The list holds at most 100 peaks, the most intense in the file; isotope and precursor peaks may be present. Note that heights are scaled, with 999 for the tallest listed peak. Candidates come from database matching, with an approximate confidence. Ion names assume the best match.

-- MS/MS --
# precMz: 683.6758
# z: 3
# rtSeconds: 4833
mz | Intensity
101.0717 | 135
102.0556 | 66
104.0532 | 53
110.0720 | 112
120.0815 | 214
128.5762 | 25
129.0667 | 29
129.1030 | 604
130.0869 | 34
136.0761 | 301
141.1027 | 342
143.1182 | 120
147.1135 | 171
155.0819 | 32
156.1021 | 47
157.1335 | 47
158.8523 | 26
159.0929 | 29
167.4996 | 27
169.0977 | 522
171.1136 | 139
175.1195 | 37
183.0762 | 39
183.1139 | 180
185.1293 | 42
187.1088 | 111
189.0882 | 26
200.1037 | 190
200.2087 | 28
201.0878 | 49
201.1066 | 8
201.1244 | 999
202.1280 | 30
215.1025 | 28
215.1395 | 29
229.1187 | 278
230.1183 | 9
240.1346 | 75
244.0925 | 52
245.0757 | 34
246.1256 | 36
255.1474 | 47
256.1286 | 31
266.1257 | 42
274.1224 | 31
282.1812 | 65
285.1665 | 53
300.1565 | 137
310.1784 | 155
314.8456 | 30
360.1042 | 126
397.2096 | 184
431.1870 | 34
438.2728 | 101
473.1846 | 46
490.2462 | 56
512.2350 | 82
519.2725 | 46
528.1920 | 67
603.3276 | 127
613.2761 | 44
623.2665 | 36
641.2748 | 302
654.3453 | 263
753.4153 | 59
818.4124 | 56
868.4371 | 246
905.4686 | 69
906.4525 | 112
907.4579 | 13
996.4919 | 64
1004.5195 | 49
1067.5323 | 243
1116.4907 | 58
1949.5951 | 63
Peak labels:
- 147.1135: y1 +K
- 310.1784: y2 +Y
- 438.2728: y3 +K
- 654.3453: y5 +SE
- 753.4153: y6 +V
- 868.4371: y7 +D
- 996.4919: y8 +Q
- 1067.5323: y9 +A
- 229.1187: b2 +DL
- 397.2096: b4 +PA
- 129.1030: y1-H2O
- 130.0869: y1-NH3
- 490.2462: y8-NH3(2+)
- 201.1244: a2
- 282.1812: internal-LPA
- 300.1565: internal-AID
- 360.1042: internal-DDE
- 512.2350: internal-PAIDD
- 641.2748: internal-PAIDDE
- 101.0717: Imm-Q
- 102.0556: Imm-E
- 136.0761: Imm-Y
- 202.1280: a2 13C
First choice: DLPAIDDELAQDVSEKYK (confident, 99%)
Mods: none | Formula: C89H141N21O34 | Theoretical neutral mass: 2047.9950 Da | Mass error: +5.2 ppm | Explained intensity: 55% | Bond coverage: 10 of 17 | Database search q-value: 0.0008 | Source protein: Trigger factor (tig, A0AA87TGH7) | Position in protein: 254-271 | Measured neutral mass: 2048.006 Da | Residues the ladder does not order: D1-L2, P3-A4, I5-L9, S14-E15

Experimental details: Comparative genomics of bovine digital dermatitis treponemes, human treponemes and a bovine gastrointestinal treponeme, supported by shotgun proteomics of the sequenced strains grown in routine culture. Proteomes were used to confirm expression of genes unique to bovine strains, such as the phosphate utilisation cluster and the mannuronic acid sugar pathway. Recorded for this sample: organism: Treponema sp. T19; material: cell pellet. enzyme=trypsin. The data come from Q Exactive.